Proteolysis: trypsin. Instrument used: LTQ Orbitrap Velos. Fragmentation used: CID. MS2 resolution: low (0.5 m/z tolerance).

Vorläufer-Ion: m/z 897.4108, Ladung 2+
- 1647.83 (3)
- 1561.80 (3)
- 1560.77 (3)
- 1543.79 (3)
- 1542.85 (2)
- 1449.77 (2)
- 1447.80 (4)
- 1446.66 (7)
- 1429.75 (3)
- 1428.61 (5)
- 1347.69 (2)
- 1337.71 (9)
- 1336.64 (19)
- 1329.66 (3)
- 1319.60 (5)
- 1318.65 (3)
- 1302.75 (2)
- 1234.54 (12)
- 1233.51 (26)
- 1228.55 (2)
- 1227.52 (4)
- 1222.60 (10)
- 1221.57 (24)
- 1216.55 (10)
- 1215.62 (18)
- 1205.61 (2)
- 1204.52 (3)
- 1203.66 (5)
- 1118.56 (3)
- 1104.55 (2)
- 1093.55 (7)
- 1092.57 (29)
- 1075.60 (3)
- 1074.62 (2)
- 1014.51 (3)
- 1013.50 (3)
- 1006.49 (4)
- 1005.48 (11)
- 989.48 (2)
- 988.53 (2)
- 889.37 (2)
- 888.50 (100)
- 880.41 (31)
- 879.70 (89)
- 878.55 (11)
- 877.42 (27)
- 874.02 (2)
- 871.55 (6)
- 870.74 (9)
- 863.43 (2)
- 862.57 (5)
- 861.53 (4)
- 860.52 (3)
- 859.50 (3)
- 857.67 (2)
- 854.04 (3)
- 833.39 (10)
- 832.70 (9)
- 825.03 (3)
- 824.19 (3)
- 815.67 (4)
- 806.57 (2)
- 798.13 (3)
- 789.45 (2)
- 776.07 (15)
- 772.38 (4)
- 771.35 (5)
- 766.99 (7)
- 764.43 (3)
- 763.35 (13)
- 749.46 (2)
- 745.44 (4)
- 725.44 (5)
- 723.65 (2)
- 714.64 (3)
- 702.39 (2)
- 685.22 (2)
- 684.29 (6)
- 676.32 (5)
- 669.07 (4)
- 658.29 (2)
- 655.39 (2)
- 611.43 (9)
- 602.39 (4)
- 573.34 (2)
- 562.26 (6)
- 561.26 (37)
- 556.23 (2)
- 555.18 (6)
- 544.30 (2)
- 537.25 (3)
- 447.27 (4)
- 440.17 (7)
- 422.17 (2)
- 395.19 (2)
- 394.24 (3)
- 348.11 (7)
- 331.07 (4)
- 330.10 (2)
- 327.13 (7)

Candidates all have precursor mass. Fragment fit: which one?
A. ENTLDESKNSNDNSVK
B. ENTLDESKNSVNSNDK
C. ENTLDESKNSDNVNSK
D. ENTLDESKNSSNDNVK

C
Number of matched b and y ions: 22 for A, 20 for B, 27 for C and 21 for D.

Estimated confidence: 99%
Peak annotations: 327.13 is b3-H2O; 348.11 is y3; 440.17 is b4-H2O; 447.27 is y4; 544.30 is y5-NH3; 555.18 is b5-H2O; 561.26 is y5; 562.26 is y5 isotope; 573.34 is b5; 611.43 is y11++; 658.29 is y6-H2O; 676.32 is y6; 684.29 is b6-H2O; 702.39 is b6; 763.35 is y7; 764.43 is y7 isotope; 771.35 is b7-H2O; 776.07 is y14++; 789.45 is b7; 833.39 is y15++; 877.42 is y8; 878.55 is y8 isotope; 888.50 is p-H2O++; 988.53 is y9-NH3; 1005.48 is y9; 1006.49 is y9 isotope; 1013.50 is b9-H2O; 1075.60 is y10-NH3; 1092.57 is y10; 1093.55 is y10 isotope; 1118.56 is b10; 1215.62 is b11-H2O; 1216.55 is b11-H2O isotope; 1221.57 is y11; 1222.60 is y11 isotope; 1233.51 is b11; 1234.54 is b11 isotope; 1318.65 is y12-H2O; 1336.64 is y12; 1337.71 is y12 isotope; 1347.69 is b12; 1428.61 is b13-H2O; 1446.66 is b13; 1447.80 is b13 isotope; 1449.77 is y13; 1560.77 is b14; 1561.80 is b14 isotope